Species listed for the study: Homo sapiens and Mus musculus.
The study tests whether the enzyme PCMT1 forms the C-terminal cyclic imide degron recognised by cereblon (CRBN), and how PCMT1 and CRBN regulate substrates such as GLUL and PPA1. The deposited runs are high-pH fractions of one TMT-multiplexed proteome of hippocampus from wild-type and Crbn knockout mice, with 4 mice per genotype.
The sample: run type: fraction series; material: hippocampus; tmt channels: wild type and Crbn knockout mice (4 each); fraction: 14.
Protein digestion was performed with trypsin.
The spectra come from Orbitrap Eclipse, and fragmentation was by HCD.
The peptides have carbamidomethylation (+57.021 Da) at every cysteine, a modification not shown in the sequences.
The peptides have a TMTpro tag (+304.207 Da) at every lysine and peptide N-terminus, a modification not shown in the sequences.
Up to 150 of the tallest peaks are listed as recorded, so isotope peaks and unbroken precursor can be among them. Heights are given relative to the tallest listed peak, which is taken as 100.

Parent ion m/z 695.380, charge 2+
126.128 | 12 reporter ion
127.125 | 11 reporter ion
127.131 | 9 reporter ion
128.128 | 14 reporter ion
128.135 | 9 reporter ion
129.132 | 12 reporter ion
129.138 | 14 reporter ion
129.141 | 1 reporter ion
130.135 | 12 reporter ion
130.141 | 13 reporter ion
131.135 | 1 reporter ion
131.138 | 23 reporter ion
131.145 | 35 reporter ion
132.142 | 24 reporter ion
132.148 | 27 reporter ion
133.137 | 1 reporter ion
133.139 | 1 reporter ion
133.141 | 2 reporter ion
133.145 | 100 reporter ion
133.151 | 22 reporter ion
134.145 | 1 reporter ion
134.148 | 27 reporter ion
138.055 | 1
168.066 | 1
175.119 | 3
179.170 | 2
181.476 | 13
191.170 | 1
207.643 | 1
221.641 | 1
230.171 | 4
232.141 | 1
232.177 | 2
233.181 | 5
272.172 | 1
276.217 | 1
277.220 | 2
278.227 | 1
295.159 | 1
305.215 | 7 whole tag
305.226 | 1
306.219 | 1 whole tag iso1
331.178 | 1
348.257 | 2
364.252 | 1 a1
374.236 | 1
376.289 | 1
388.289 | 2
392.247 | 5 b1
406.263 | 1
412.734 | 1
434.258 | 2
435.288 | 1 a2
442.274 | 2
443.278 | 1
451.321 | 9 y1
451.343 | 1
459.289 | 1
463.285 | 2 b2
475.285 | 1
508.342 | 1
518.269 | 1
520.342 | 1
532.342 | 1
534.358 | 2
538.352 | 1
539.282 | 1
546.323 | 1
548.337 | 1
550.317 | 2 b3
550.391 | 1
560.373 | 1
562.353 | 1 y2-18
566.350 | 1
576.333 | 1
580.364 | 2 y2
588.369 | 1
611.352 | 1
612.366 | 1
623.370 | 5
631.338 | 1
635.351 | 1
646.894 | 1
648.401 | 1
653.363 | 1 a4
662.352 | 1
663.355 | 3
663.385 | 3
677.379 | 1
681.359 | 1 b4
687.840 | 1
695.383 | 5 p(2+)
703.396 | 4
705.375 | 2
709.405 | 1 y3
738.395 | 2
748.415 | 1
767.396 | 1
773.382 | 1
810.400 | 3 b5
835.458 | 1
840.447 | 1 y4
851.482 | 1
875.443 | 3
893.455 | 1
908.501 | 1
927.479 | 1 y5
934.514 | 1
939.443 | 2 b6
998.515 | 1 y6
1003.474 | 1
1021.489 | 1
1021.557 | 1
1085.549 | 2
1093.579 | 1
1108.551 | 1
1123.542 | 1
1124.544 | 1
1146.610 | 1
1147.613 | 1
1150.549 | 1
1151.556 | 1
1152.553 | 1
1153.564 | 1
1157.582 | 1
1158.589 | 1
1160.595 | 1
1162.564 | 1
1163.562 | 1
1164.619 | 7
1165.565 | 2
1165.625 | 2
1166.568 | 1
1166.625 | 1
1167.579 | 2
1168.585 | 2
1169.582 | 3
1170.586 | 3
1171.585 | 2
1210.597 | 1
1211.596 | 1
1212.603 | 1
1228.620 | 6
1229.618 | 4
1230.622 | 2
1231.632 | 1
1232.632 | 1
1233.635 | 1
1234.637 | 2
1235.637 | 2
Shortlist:
1. SASMEEK	99%
Formula: C46[13C]14H102N10[15N]4O20S | Calculated mass: 1388.7467 Da | Share of listed intensity explained: 72% | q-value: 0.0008 | Protein match: Regulator of nonsense transcripts 2 (Upf2, A2AT37) | Stretches of unproven order: none